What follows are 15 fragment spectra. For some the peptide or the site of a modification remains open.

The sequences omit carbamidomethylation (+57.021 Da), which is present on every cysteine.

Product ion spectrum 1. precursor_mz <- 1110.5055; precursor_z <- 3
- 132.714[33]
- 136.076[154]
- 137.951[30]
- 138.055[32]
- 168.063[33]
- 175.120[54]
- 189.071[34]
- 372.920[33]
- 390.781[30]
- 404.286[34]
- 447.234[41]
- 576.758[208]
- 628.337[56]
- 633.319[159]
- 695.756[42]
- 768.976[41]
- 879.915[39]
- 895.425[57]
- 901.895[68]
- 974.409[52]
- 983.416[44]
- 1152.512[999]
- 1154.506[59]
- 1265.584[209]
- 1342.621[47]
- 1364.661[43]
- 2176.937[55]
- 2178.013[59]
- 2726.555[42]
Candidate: GMQELGVHPDQETYTDYVIPCFDSVNSAR isolated at M+1, speculative, 35%; GMQELGVHPDQ[Deamidated]ETYTDYVIPCFDSVNSAR, speculative, 30%; GMQ[Deamidated]ELGVHPDQETYTDYVIPCFDSVNSAR, speculative, 25%
From protein: Leucine-rich PPR motif-containing protein, mitochondrial (LRPPRC, P42704); Precursor neutral mass: 3328.495 Da (M+1 peak)
Marked peaks (best match): 136.076 is imm Y, 175.120 is y1, 189.071 is b2, 447.234 is y4, 576.758 is y10++, 633.319 is y6, 895.425 is y8, 974.409 is b17-NH3++, 1152.512 is y10, 1265.584 is y11, 1364.661 is y12

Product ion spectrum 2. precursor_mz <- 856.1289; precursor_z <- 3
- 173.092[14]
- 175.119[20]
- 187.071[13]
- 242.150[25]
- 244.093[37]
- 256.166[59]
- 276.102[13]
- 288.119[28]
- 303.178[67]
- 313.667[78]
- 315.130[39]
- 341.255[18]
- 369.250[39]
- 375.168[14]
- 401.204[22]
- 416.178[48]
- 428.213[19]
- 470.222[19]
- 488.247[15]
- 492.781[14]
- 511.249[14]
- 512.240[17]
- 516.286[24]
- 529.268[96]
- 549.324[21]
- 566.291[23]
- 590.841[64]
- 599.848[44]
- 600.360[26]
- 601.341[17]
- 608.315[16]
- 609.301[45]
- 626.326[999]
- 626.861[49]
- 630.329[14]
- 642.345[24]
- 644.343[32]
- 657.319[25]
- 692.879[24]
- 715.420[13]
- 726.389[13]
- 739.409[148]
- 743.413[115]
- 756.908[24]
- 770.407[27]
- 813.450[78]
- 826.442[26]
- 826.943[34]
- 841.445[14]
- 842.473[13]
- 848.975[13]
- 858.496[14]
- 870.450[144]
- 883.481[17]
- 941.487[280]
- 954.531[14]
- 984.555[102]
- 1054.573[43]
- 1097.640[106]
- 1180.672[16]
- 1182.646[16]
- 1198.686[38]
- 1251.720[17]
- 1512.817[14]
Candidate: AALIM[Oxidation]QVLQLTADQIAMLPPEQR, firm, 99%
Modified residues: oxidation on M5; Precursor neutral mass: 2565.365 Da
Marked peaks: 173.092 is int(TA), 175.119 is y1, 187.071 is int(AD), 242.150 is int(LQ), 244.093 is int(DQ), 256.166 is b3, 276.102 is int(M[Oxidation]Q), 288.119 is int(TAD), 303.178 is y2, 313.667 is y5++, 315.130 is int(ADQ), 341.255 is a4, 369.250 is b4, 375.168 is int(M[Oxidation]QV), 401.204 is int(LTAD), 416.178 is int(TADQ), 428.213 is int(ADQI), 516.286 is b5, 529.268 is y4, 608.315 is y5-H2O, 609.301 is y5-NH3, 626.326 is y5, 644.343 is b6, 715.420 is a7, 726.389 is b7-NH3, 739.409 is y6, 743.413 is b7, 870.450 is y7, 941.487 is y8, 984.555 is b9, 1054.573 is y9, 1097.640 is b10, 1180.672 is b11-H2O, 1198.686 is b11, 1251.720 is b12-H2O, 1512.817 is b14

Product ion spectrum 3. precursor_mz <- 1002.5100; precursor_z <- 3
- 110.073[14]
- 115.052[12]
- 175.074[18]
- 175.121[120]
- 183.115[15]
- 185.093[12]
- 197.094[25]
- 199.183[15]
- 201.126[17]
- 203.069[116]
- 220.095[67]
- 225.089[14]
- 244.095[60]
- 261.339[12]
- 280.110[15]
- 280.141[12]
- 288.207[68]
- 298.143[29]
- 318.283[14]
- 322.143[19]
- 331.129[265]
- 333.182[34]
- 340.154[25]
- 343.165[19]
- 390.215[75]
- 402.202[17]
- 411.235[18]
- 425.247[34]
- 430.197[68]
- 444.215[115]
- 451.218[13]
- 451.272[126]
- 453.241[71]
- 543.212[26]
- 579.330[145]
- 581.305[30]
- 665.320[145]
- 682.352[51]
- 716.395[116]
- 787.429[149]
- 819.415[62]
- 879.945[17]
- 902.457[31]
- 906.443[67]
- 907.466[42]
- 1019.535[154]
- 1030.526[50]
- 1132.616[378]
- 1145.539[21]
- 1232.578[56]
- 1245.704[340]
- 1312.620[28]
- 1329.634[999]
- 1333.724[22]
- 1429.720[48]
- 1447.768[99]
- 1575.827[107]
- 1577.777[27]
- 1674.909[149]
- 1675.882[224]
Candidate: [Acetyl]-TTPLQTHSIIISDQVPSDQDAHQYLR, good, 90%
Modified residues: acetylation on the N-terminus; From protein: Testis-specific Y-encoded-like protein 1 (TSPYL1, Q9H0U9); Precursor neutral mass: 3004.508 Da
Marked peaks: 110.073 is imm H, 175.074 is int(SD-CO), 175.121 is y1, 183.115 is int(SI-H2O), 185.093 is int(PS), 201.126 is int(SI), 203.069 is int(SD), 244.095 is int(DQ), 288.207 is y2, 331.129 is int(SDQ), 343.165 is int(DQV), 430.197 is int(SDQV), 444.215 is int(ISDQ), 451.272 is y3, 543.212 is int(PSDQD), 579.330 is y4, 665.320 is y11++, 716.395 is y5, 787.429 is y6, 902.457 is y7, 1030.526 is y8, 1145.539 is y9, 1232.578 is y10, 1329.634 is y11

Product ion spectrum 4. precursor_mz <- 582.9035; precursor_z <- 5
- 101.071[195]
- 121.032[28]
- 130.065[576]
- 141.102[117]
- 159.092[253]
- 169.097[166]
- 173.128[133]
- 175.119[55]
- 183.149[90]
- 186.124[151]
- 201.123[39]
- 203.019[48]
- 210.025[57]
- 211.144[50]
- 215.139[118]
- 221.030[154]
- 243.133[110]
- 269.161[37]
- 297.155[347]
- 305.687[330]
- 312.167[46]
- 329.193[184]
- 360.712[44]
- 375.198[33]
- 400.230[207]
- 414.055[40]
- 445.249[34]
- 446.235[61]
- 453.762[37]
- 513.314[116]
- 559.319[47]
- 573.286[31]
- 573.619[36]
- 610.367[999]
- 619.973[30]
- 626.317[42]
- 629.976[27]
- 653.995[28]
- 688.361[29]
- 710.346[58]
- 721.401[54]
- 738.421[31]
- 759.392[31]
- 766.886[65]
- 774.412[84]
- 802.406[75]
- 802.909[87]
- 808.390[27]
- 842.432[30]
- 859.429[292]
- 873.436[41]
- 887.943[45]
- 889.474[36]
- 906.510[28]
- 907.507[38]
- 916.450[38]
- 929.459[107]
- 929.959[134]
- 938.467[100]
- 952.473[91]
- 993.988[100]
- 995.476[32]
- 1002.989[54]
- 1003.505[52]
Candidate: LEQEVSRPIDHDLANWTPAQPLAPGR, firm, 99%
Modified residues: none; From protein: Breast cancer anti-estrogen resistance protein 1 (BCAR1, P56945); Precursor neutral mass: 2909.481 Da
Marked peaks: 101.071 is imm Q, 141.102 is int(PA-CO), 159.092 is imm W, 169.097 is int(PA), 175.119 is y1, 183.149 is int(PI-CO), 211.144 is int(PI), 215.139 is a2, 243.133 is b2, 297.155 is int(PAQ), 305.687 is y6++, 312.167 is y3-NH3, 329.193 is y3, 400.230 is y4, 445.249 is y9-NH3++, 453.762 is y9++, 513.314 is y5, 573.286 is b15+++, 573.619 is b15+++ isotope, 610.367 is y6, 710.346 is b12++, 721.401 is y7-NH3, 738.421 is y7, 766.886 is b13++, 802.406 is b14++, 802.909 is b14++ isotope, 842.432 is b7, 859.429 is b15++, 906.510 is y9, 929.959 is y17++, 952.473 is b16++, 993.988 is b17-H2O++, 1002.989 is b17++

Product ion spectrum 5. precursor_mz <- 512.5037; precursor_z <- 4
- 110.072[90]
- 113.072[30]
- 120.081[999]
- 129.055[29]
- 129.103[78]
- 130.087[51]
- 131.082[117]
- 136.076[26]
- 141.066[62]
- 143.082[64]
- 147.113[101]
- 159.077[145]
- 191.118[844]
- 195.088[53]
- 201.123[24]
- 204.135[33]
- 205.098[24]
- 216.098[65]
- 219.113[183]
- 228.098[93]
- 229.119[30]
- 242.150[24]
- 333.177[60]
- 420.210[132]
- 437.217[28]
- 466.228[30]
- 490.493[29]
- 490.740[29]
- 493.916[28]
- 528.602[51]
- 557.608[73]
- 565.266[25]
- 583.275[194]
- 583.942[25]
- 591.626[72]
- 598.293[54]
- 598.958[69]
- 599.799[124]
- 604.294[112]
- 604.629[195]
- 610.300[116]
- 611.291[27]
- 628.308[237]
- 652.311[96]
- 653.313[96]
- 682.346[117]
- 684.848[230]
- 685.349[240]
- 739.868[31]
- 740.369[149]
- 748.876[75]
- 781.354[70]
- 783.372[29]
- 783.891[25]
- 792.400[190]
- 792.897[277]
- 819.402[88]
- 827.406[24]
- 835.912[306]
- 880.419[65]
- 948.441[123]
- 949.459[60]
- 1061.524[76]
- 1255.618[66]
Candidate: AFGTSSQLGHLEHVYSGEK, firm, 99%
Modified residues: none; From protein: Zinc finger protein 19 (ZNF19, P17023); Precursor neutral mass: 2045.986 Da
Marked peaks: 110.072 is imm H, 120.081 is imm F, 129.103 is y1-H2O, 130.087 is y1-NH3, 131.082 is int(GT-CO), 136.076 is imm Y, 141.066 is int(GT-H2O), 147.113 is y1, 159.077 is int(GT), 191.118 is a2, 195.088 is int(GH), 205.098 is int(FG), 216.098 is int(SQ), 219.113 is b2, 242.150 is int(QL), 333.177 is y3, 420.210 is y4, 437.217 is int(GHLE), 528.602 is y14+++, 557.608 is y15+++, 565.266 is y5-H2O, 583.275 is y5, 599.799 is y10++, 610.300 is y17+++, 628.308 is y11++, 682.346 is y6, 684.848 is y12++, 685.349 is y12++ isotope, 739.868 is y13-H2O++, 740.369 is y13-NH3++, 748.876 is y13++, 783.891 is y14-NH3++, 792.400 is b8, 819.402 is y7, 827.406 is y15-NH3++, 835.912 is y15++, 948.441 is y8, 1061.524 is y9, 1255.618 is y11

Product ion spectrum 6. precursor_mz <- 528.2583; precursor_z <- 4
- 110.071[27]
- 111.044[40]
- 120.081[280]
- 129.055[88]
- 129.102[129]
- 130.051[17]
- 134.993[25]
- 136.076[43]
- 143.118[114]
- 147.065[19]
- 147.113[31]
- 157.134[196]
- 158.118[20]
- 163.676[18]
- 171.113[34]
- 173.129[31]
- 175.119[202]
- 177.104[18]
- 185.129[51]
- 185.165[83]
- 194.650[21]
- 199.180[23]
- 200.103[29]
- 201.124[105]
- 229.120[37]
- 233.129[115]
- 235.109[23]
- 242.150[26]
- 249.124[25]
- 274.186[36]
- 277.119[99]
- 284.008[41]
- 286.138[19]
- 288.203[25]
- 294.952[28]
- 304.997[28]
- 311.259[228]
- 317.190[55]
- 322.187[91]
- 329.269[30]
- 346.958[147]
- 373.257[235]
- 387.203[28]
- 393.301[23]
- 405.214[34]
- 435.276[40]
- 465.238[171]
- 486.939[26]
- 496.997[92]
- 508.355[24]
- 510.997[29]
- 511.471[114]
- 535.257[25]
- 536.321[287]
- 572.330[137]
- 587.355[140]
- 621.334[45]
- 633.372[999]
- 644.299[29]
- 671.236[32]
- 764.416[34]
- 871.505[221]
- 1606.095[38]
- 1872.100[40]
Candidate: EKDRDPEAQFEMPYVVR isolated at M+1, good, 90%
Modified residues: none; From protein: Protein arginine N-methyltransferase 5 (PRMT5, O14744); Precursor neutral mass: 2109.004 Da (M+1 peak)
Marked peaks: 120.081 is imm F, 136.076 is imm Y, 175.119 is y1, 200.103 is int(AQ), 249.124 is int(FE-CO), 274.186 is y2, 277.119 is int(FE), 317.190 is y5++, 373.257 is y3, 535.257 is b9++, 536.321 is y4, 633.372 is y5, 644.299 is b5, 764.416 is y6

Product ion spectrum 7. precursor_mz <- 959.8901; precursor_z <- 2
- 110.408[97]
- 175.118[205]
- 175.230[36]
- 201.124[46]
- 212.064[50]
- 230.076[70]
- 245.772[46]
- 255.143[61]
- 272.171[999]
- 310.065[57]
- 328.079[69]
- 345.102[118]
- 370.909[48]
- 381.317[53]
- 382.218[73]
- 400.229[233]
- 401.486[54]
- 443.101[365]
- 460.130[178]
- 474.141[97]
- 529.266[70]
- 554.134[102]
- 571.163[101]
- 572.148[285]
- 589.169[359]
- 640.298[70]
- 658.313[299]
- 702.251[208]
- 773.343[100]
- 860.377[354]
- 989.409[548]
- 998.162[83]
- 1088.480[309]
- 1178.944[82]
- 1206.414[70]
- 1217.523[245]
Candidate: [Acetyl]-SDNDDIEVESDEEQPR, firm, 99%
Modified residues: acetylation on the N-terminus; From protein: Protein max (MAX, P61244); Precursor neutral mass: 1917.766 Da
Marked peaks: 175.118 is y1, 230.076 is int(DN), 255.143 is y2-NH3, 272.171 is y2, 345.102 is int(DND), 382.218 is y3-H2O, 400.229 is y3, 460.130 is int(DNDD), 474.141 is b4, 529.266 is y4, 571.163 is b5-H2O, 572.148 is b5-NH3, 589.169 is b5, 640.298 is y5-H2O, 658.313 is y5, 702.251 is b6, 773.343 is y6, 860.377 is y7, 989.409 is y8, 1088.480 is y9, 1217.523 is y10

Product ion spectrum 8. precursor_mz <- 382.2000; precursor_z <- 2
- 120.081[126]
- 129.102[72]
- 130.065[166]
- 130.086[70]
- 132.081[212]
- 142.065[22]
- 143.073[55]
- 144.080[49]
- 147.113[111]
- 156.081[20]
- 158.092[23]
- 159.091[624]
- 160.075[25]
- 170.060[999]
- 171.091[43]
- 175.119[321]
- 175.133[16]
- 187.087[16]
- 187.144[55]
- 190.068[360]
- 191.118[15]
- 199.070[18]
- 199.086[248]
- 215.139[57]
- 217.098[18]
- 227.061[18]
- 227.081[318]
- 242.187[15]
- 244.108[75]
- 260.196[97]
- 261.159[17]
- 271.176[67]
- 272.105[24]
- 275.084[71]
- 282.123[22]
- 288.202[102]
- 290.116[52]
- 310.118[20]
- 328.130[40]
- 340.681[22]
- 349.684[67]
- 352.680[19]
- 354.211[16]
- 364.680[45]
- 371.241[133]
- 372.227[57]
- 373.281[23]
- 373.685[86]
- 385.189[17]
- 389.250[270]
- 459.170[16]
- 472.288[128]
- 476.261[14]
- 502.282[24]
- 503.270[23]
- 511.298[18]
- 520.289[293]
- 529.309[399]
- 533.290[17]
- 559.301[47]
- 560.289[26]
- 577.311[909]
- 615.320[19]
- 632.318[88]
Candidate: WGMTIR, firm, 99%
Modified residues: none; From protein: Zinc finger protein 22 (ZNF22, P17026); Precursor neutral mass: 762.385 Da
Marked peaks: 158.092 is y1-NH3, 159.091 is imm W, 175.119 is y1, 187.144 is int(TI-CO), 215.139 is int(TI), 244.108 is b2, 271.176 is y2-NH3, 272.105 is int(GMT-H2O), 288.202 is y2, 290.116 is int(GMT), 371.241 is y3-H2O, 372.227 is y3-NH3, 373.685 is precursor-NH3++, 389.250 is y3, 502.282 is y4-H2O, 520.289 is y4, 559.301 is y5-H2O, 560.289 is y5-NH3, 577.311 is y5

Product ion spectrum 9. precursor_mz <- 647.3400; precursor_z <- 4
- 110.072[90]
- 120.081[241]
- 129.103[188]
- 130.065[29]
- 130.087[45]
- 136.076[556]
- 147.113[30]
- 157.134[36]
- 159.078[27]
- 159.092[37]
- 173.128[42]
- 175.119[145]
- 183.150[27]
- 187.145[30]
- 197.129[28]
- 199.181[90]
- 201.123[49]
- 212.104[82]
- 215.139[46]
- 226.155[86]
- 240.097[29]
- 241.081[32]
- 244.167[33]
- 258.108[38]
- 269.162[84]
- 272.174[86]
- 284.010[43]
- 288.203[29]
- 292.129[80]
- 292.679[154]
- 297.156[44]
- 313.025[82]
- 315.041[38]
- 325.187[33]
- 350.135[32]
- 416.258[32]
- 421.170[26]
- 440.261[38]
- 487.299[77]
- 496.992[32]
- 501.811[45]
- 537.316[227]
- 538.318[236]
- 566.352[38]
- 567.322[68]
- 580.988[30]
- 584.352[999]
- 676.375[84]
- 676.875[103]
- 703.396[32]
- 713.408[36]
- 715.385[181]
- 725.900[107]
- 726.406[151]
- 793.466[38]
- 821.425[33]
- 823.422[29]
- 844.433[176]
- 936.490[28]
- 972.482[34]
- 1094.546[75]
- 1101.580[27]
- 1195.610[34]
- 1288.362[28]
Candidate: KPKPNPNLLFSDVYQ[Deamidated]EMPAQLR, tentative, 55%; KPKPNPN[Deamidated]LLFSDVYQEMPAQLR, speculative, 20%; KPKPN[Deamidated]PNLLFSDVYQEMPAQLR, speculative, 20%; KPKPNPNLLFSDVYQEMPAQLR isolated at M+1, speculative, 5%
From protein: 2-oxoisovalerate dehydrogenase subunit alpha, mitochondrial (BCKDHA, P12694); Precursor neutral mass: 2585.331 Da
Marked peaks (best match): 120.081 is imm F, 136.076 is imm Y, 175.119 is y1, 212.104 is int(PN), 226.155 is b2, 288.203 is y2, 292.679 is y5++, 297.156 is int(PAQ), 325.187 is int(PNL), 350.135 is int(FSD), 416.258 is y3, 487.299 is y4, 501.811 is b9++, 567.322 is y5-NH3, 584.352 is y5, 676.375 is b12++, 676.875 is b12++ isotope, 715.385 is y6, 725.900 is b13++, 726.406 is b13++ isotope, 844.433 is y7, 936.490 is b16++

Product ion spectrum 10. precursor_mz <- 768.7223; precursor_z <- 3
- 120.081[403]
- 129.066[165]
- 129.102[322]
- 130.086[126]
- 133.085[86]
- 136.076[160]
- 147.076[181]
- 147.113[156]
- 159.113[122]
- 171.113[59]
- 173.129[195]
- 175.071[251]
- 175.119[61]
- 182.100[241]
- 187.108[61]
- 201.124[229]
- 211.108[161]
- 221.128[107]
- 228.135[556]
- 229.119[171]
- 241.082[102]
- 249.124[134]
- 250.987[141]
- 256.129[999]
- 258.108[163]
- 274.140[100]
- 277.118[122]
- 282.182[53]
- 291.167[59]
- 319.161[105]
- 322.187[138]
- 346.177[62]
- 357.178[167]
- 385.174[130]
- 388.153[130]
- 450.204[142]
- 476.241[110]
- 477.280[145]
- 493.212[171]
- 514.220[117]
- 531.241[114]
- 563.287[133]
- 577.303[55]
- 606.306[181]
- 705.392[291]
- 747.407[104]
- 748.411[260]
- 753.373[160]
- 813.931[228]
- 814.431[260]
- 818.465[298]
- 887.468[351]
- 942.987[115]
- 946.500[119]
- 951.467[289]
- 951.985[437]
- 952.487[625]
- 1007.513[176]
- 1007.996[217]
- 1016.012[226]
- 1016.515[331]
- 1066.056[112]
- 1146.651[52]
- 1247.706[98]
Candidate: SSVQEFMTFTSQLIVERSSK, firm, 99%
Modified residues: none; From protein: Synaptobrevin homolog YKT6 (YKT6, O15498); Precursor neutral mass: 2303.145 Da
Marked peaks: 120.081 is imm F, 129.102 is y1-H2O, 130.086 is y1-NH3, 147.076 is a2, 147.113 is y1, 159.113 is int(SV-CO), 175.071 is b2, 187.108 is int(SV), 201.124 is int(VE-CO), 211.108 is int(VE-H2O), 221.128 is int(TF-CO), 228.135 is int(VQ), 229.119 is int(VE), 249.124 is int(TF), 256.129 is b3-H2O, 258.108 is int(QE), 274.140 is b3, 277.118 is int(EF), 357.178 is int(VQE), 385.174 is b4-NH3, 477.280 is y4, 514.220 is b5-NH3, 531.241 is b5, 705.392 is y6, 748.411 is y13++, 813.931 is y14++, 814.431 is y14++ isotope, 818.465 is y7, 887.468 is y15++, 942.987 is y16-H2O++, 951.985 is y16++, 952.487 is y16++ isotope, 1007.513 is y17-NH3++, 1016.012 is y17++, 1016.515 is y17++ isotope, 1146.651 is y10, 1247.706 is y11

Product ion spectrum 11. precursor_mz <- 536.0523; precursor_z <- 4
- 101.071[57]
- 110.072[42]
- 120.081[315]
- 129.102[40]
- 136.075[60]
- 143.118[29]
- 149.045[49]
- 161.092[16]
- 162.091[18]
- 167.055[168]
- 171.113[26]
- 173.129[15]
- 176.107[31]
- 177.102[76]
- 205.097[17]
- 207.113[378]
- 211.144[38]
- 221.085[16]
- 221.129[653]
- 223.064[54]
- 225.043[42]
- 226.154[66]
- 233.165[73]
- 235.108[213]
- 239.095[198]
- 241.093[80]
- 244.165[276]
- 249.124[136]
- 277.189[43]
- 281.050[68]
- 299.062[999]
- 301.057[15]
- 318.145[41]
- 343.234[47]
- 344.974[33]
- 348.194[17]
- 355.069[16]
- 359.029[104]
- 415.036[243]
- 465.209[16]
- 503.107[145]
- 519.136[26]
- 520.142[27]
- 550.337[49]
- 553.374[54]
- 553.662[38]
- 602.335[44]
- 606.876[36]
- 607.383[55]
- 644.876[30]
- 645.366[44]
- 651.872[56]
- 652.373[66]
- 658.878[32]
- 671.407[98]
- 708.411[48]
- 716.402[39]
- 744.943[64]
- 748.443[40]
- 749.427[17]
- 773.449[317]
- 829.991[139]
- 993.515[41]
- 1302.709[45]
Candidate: TFSFLGFEIVRPGHPLVPK, firm, 99%
Modified residues: none; From protein: Ornithine decarboxylase antizyme 1 (OAZ1, P54368); Precursor neutral mass: 2140.180 Da
Marked peaks: 110.072 is imm H, 120.081 is imm F, 129.102 is y1-H2O, 221.129 is a2, 226.154 is y2-H2O, 244.165 is y2, 249.124 is b2, 277.189 is y5++, 318.145 is b3-H2O, 343.234 is y3, 348.194 is int(SFL), 465.209 is b4-H2O, 550.337 is y10++, 553.374 is y5, 553.662 is y15+++, 606.876 is y11++, 671.407 is y12++, 744.943 is y13++, 773.449 is y14++, 829.991 is y15++

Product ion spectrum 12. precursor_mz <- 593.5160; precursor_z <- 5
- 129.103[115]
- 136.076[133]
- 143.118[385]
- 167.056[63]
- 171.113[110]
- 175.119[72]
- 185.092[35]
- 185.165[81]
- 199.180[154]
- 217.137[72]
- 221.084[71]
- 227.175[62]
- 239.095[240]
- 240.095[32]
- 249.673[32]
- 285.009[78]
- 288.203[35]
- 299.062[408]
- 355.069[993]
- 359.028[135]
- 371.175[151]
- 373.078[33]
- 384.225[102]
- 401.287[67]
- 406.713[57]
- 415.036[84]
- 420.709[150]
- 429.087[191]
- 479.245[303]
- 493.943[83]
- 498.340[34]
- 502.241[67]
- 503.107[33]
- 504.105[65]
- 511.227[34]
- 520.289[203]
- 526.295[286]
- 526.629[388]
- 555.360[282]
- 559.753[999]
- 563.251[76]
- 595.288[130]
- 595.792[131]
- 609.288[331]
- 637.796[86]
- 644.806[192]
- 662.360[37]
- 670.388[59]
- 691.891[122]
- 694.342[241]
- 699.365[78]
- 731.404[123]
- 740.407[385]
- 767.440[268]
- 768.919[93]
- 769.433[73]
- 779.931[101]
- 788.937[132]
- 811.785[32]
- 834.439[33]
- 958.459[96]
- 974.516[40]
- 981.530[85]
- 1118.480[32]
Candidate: GLPPSNHHAVYDVPPSVSKDVPDGPLLR, firm, 99%
Modified residues: none; From protein: Breast cancer anti-estrogen resistance protein 1 (BCAR1, P56945); Precursor neutral mass: 2962.544 Da
Marked peaks: 136.076 is imm Y, 143.118 is a2, 171.113 is b2, 175.119 is y1, 249.673 is y4++, 288.203 is y2, 384.225 is y7++, 401.287 is y3, 420.709 is b8++, 493.943 is y14+++, 498.340 is y4, 526.295 is y15+++, 526.629 is y15+++ isotope, 555.360 is y5, 644.806 is b12++, 670.388 is y6, 691.891 is y13++, 694.342 is b13++, 731.404 is y14-H2O++, 740.407 is y14++, 767.440 is y7, 779.931 is y15-H2O++, 788.937 is y15++, 981.530 is y9

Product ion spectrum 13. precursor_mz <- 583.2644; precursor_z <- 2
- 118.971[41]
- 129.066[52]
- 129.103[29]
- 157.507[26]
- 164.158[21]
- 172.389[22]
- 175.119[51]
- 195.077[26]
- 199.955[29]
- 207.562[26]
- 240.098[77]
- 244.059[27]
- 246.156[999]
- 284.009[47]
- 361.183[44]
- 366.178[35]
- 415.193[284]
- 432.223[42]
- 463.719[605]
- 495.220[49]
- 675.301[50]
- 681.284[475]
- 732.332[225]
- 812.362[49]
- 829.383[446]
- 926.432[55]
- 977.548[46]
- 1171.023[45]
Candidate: [Gln->pyro-Glu]-QQPPGNEADAR, firm, 99%
Modified residues: cyclisation to pyroglutamate on the N-terminus; From protein: GPI ethanolamine phosphate transferase 3, catalytic subunit (PIGO, Q8TEQ8); Precursor neutral mass: 1164.514 Da
Marked peaks: 175.119 is y1, 240.098 is b2, 246.156 is y2, 361.183 is y3, 366.178 is int(PPGN), 415.193 is y8++, 432.223 is y4, 463.719 is y9++, 495.220 is int(PPGNE), 675.301 is y6, 732.332 is y7, 812.362 is y8-NH3, 829.383 is y8, 926.432 is y9

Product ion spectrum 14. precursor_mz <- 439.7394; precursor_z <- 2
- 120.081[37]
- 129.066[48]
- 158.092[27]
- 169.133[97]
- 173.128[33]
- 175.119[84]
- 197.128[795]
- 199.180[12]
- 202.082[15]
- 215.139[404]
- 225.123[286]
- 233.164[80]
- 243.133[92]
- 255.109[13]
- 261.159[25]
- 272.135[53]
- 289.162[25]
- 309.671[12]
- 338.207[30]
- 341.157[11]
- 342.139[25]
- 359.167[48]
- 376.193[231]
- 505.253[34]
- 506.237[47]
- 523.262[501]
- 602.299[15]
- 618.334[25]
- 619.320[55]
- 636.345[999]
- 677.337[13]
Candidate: [Acetyl]-SILFSNR, firm, 99%
Modified residues: acetylation on the N-terminus; From protein: Tetratricopeptide repeat protein 1 (TTC1, Q99614); Precursor neutral mass: 877.464 Da
Marked peaks: 120.081 is imm F, 158.092 is y1-NH3, 175.119 is y1, 202.082 is int(SN), 215.139 is a2, 225.123 is b2-H2O, 233.164 is int(LF-CO), 243.133 is b2, 261.159 is int(LF), 272.135 is y2-NH3, 289.162 is y2, 309.671 is y5-H2O++, 338.207 is b3-H2O, 359.167 is y3-NH3, 376.193 is y3, 505.253 is y4-H2O, 506.237 is y4-NH3, 523.262 is y4, 618.334 is y5-H2O, 619.320 is y5-NH3, 636.345 is y5

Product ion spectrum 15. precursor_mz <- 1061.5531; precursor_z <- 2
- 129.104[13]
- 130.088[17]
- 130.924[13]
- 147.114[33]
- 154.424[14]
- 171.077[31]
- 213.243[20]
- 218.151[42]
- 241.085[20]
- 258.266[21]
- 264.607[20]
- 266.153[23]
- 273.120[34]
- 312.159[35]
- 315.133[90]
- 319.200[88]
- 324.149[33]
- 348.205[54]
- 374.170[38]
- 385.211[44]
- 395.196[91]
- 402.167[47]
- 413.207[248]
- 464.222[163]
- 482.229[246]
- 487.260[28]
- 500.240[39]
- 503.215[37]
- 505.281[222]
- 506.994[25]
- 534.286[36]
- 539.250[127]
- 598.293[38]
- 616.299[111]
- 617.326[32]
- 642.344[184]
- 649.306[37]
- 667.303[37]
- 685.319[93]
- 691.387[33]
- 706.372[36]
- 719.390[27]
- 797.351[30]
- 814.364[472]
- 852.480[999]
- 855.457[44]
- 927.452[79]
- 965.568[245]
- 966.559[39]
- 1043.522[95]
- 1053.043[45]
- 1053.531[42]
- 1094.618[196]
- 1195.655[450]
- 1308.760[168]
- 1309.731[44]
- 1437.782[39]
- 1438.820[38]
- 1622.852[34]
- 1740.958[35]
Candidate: [Gln->pyro-Glu]-QSLTSGQELTEIPIHWTAK, firm, 99%
Modified residues: cyclisation to pyroglutamate on the N-terminus; From protein: Dipeptidase 2 (DPEP2, Q9H4A9); Precursor neutral mass: 2121.092 Da
Marked peaks: 129.104 is y1-H2O, 130.088 is y1-NH3, 147.114 is y1, 171.077 is a2, 218.151 is y2, 273.120 is int(SGQ), 312.159 is b3, 315.133 is int(GQE), 319.200 is y3, 324.149 is int(HW), 348.205 is int(PIH), 374.170 is int(TSGQ), 385.211 is a4, 395.196 is b4-H2O, 402.167 is int(SGQE), 413.207 is b4, 482.229 is b5-H2O, 500.240 is b5, 505.281 is y4, 534.286 is int(PIHW), 539.250 is b6-H2O, 642.344 is y5, 667.303 is b7-H2O, 685.319 is b7, 706.372 is int(PIHWTA), 719.390 is y12++, 797.351 is b8-NH3, 814.364 is b8, 852.480 is y7, 855.457 is y15++, 927.452 is b9, 965.568 is y8, 1053.043 is precursor-NH3++, 1094.618 is y9, 1195.655 is y10, 1308.760 is y11, 1437.782 is y12, 1622.852 is y14

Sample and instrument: Organism(s): Homo sapiens. Protein digestion was performed with trypsin. How were the ions fragmented? By HCD.